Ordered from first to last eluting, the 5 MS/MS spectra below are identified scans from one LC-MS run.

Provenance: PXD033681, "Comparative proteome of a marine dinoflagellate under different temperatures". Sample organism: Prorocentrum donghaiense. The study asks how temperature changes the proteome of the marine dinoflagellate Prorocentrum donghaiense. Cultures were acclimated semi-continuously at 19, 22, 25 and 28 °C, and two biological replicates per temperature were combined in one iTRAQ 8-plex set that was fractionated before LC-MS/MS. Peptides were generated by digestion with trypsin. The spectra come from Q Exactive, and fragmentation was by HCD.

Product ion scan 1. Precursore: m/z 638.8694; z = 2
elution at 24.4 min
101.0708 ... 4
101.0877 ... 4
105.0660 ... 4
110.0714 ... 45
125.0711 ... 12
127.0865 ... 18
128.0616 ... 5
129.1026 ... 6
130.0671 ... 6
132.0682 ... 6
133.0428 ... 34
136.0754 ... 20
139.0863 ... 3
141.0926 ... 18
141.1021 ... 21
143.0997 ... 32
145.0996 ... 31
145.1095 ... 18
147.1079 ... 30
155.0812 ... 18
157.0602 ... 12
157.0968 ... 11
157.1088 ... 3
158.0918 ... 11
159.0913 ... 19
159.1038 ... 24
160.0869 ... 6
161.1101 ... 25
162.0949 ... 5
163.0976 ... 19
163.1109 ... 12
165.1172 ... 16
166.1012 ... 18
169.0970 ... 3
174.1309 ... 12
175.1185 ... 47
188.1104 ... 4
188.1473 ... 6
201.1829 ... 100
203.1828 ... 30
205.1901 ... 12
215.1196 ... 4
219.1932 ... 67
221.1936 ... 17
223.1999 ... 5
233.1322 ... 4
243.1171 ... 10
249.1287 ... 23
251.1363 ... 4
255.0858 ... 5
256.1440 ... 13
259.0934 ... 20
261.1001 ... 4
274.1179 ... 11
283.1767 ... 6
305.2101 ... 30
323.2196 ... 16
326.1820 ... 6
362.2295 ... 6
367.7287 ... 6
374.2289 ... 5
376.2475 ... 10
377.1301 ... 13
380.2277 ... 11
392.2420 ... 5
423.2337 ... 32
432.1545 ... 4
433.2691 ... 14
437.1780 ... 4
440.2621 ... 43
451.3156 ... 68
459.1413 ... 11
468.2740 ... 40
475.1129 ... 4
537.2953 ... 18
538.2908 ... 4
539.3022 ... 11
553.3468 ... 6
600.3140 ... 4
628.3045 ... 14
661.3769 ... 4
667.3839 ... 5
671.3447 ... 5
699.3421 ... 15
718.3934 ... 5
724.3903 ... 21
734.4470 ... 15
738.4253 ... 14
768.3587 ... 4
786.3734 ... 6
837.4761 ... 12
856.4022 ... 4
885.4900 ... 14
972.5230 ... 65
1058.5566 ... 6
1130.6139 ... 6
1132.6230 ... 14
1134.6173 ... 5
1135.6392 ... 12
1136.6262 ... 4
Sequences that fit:
  (+304.21)-SFANLPPAR: fairly confident, 90%
Modified residues: an iTRAQ 8-plex tag on the N-terminus
Residues whose order the peaks leave open: P6-A8
Fragment ions:
m/z 157.1088: y1-H2O
m/z 158.0918: y1-NH3
m/z 175.1185: y1
m/z 305.2101: intact tag
m/z 326.1820: y3-NH3
m/z 392.2420: b1
m/z 423.2337: y4-NH3
m/z 440.2621: y4
m/z 553.3468: y5
m/z 667.3839: y6
m/z 724.3903: b4
m/z 738.4253: y7
m/z 837.4761: b5
m/z 885.4900: y8

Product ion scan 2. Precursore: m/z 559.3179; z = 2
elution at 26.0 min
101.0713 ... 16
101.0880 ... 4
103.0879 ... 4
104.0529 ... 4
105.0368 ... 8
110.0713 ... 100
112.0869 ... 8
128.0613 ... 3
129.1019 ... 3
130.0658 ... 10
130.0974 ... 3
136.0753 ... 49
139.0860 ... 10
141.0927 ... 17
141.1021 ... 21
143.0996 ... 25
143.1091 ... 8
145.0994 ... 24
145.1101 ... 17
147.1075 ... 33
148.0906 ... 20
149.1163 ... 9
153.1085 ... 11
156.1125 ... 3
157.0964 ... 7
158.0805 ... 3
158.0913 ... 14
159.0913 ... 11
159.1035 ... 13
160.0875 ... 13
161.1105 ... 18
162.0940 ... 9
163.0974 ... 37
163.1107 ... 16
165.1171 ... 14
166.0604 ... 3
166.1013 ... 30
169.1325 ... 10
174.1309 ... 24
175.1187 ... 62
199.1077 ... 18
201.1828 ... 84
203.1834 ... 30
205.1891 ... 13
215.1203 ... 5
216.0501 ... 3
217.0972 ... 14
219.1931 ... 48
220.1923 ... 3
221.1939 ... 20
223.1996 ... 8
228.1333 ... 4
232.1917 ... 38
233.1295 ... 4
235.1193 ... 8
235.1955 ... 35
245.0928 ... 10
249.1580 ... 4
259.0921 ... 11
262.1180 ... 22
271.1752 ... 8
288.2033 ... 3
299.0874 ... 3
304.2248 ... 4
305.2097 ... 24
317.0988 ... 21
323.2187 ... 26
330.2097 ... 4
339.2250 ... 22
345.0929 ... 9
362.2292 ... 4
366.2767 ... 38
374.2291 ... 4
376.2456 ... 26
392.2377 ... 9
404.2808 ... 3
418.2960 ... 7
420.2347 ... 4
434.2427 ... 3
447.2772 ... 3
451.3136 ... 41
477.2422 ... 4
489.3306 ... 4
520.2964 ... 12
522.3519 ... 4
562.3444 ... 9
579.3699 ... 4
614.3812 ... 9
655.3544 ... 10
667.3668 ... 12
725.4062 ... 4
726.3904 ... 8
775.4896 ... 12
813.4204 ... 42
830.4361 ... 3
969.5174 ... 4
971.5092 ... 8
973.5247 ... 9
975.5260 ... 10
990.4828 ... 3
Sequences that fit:
  (+304.21)-SAGFYIR: fairly confident, 90%
Modified residues: an iTRAQ 8-plex tag on the N-terminus
Residues whose order the peaks leave open: none
Fragment ions:
m/z 112.0869: imm(R-NH3)
m/z 136.0753: imm(Y)
m/z 158.0913: y1-NH3
m/z 175.1187: y1
m/z 271.1752: y2-NH3
m/z 288.2033: y2
m/z 305.2097: intact tag
m/z 392.2377: b1
m/z 434.2427: y3-NH3
m/z 520.2964: b3
m/z 655.3544: y5
m/z 667.3668: b4
m/z 726.3904: y6
m/z 830.4361: b5

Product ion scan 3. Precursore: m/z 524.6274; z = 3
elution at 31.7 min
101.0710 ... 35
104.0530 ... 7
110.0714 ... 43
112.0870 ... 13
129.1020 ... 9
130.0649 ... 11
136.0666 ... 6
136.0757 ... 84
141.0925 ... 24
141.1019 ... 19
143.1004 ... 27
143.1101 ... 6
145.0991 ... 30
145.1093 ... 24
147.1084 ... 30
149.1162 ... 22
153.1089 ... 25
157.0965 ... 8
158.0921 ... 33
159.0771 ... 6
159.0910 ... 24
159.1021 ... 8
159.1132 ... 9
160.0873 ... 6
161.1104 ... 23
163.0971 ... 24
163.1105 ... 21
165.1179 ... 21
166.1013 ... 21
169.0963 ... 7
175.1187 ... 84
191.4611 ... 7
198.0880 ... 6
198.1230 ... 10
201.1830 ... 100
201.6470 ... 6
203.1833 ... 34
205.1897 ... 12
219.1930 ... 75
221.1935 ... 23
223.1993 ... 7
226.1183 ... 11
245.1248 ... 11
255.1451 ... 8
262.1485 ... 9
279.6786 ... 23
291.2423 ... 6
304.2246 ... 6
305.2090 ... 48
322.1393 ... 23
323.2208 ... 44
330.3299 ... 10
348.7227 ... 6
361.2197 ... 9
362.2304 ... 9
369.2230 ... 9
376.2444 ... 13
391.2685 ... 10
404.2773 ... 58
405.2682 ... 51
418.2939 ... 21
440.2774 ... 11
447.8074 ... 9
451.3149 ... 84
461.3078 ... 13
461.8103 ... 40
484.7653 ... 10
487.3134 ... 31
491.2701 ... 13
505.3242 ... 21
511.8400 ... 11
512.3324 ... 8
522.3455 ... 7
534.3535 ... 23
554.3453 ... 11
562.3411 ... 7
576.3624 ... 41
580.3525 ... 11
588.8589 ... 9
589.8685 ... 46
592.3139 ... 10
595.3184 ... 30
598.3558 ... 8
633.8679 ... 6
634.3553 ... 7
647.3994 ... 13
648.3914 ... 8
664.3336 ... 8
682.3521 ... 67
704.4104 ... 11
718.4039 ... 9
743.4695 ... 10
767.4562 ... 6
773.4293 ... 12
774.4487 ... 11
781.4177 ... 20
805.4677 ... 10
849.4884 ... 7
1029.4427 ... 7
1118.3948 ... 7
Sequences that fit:
  (+304.21)-VTAAGSVSAYVSR: confident, 99%
Modified residues: an iTRAQ 8-plex tag on the N-terminus
Residues whose order the peaks leave open: A9-Y10
Fragment ions:
m/z 112.0870: imm(R-NH3)
m/z 136.0757: imm(Y)
m/z 158.0921: y1-NH3
m/z 175.1187: y1
m/z 245.1248: y2-NH3
m/z 262.1485: y2
m/z 305.2090: intact tag
m/z 322.1393: int(SAY)
m/z 361.2197: y3
m/z 404.2773: b1
m/z 487.3134: b2-H2O
m/z 505.3242: b2
m/z 576.3624: b3
m/z 595.3184: y5
m/z 647.3994: b4
m/z 664.3336: y6-H2O
m/z 682.3521: y6
m/z 704.4104: b5
m/z 773.4293: b6-H2O
m/z 781.4177: y7

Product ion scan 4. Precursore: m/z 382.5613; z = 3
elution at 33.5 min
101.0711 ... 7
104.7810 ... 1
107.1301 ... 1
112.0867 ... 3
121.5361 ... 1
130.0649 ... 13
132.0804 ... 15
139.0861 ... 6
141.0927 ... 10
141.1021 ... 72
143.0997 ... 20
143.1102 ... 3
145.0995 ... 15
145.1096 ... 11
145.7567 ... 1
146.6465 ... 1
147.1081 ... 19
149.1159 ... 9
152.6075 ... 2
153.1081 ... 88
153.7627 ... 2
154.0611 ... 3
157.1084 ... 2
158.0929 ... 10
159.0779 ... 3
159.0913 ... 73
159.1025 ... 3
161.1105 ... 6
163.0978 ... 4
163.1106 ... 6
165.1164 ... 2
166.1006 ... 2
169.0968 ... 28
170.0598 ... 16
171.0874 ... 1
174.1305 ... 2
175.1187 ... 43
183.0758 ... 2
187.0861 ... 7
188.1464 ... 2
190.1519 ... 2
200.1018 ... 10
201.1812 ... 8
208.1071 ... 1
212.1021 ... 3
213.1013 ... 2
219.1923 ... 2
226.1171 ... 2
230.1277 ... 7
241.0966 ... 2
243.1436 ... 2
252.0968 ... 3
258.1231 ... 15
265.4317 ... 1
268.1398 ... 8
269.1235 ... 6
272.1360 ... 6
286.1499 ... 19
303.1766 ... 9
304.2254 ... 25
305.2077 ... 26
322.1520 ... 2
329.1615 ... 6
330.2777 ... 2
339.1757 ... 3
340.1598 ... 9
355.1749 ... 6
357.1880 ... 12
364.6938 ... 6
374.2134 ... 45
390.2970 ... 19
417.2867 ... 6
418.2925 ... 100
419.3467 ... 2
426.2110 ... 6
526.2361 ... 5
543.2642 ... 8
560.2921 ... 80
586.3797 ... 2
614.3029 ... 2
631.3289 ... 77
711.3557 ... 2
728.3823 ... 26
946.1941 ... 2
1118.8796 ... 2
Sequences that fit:
  (+304.21)-LPAWAQR: confident, 99%
Modified residues: an iTRAQ 8-plex tag on the N-terminus
Residues whose order the peaks leave open: none
Fragment ions:
m/z 101.0711: imm(Q)
m/z 112.0867: imm(R-NH3)
m/z 141.1021: int(PA-CO)
m/z 157.1084: y1-H2O
m/z 158.0929: y1-NH3
m/z 159.0913: imm(W)
m/z 169.0968: int(PA)
m/z 175.1187: y1
m/z 200.1018: int(AQ)
m/z 230.1277: int(AW-CO)
m/z 258.1231: int(AW)
m/z 272.1360: y4-NH3 2+
m/z 286.1499: y2-NH3
m/z 303.1766: y2
m/z 329.1615: int(AWA)
m/z 355.1749: int(PAW)
m/z 357.1880: y3-NH3
m/z 364.6938: y6 2+
m/z 374.2134: y3
m/z 390.2970: a1
m/z 418.2925: b1
m/z 426.2110: int(PAWA)
m/z 543.2642: y4-NH3
m/z 560.2921: y4
m/z 586.3797: b3
m/z 614.3029: y5-NH3
m/z 631.3289: y5
m/z 711.3557: y6-NH3
m/z 728.3823: y6

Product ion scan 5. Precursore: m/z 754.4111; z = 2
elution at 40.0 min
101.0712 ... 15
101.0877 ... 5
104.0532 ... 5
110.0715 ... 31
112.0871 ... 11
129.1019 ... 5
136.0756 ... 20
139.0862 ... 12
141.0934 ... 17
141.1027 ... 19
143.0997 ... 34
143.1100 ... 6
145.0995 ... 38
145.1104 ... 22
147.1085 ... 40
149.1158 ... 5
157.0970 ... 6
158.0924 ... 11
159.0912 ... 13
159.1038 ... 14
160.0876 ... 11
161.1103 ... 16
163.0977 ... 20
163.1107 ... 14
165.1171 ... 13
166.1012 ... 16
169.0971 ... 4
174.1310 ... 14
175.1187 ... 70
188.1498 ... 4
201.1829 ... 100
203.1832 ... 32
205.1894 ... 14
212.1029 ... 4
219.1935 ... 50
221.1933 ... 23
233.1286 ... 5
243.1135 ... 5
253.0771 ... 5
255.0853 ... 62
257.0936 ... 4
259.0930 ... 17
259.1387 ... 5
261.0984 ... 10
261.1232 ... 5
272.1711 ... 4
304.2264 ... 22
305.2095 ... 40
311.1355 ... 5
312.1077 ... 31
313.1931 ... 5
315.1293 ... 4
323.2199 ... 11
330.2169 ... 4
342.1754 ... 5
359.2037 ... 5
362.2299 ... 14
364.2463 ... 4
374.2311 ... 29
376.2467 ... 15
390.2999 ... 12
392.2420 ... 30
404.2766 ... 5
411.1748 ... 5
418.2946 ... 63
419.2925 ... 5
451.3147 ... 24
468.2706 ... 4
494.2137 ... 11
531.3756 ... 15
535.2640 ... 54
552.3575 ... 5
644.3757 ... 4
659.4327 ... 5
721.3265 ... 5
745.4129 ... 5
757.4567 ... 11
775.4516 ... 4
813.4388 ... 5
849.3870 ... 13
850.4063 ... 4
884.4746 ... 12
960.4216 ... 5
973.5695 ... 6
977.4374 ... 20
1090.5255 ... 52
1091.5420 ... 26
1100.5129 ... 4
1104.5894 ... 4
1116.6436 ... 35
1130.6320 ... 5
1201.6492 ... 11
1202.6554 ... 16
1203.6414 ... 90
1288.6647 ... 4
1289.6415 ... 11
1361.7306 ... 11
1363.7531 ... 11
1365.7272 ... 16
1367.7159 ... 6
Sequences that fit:
  (+304.21)-LLQQADQMTR: confident, 99%
Modified residues: an iTRAQ 8-plex tag on the N-terminus
Residues whose order the peaks leave open: A5-D6, Q7-T9
Fragment ions:
m/z 101.0712: imm(Q)
m/z 104.0532: imm(M)
m/z 112.0871: imm(R-NH3)
m/z 158.0924: y1-NH3
m/z 175.1187: y1
m/z 259.1387: y2-NH3
m/z 305.2095: intact tag
m/z 315.1293: int(QAD)
m/z 390.2999: a1
m/z 418.2946: b1
m/z 531.3756: b2
m/z 535.2640: y4
m/z 659.4327: b3
m/z 721.3265: y6
m/z 745.4129: precursor-H2O 2+
m/z 849.3870: y7
m/z 960.4216: y8-NH3
m/z 973.5695: b6
m/z 977.4374: y8
m/z 1090.5255: y9